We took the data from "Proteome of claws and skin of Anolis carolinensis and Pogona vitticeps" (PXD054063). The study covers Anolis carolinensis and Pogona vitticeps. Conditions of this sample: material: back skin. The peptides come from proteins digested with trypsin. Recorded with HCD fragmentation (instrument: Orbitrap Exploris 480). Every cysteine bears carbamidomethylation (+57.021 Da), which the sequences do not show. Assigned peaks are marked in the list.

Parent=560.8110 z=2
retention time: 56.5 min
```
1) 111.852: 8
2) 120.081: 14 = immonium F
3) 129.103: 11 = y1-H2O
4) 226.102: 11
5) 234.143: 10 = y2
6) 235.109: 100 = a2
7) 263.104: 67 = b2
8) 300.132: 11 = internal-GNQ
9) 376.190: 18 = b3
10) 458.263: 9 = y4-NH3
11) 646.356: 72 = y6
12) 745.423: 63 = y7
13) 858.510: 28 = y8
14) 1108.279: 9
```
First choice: DFLVGNQLSK
Posterior probability: 90%
Theoretical neutral mass: 1119.5924 Da
Backbone bonds with an ion: 4 of 9
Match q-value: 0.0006
Measured neutral mass: 1119.607 Da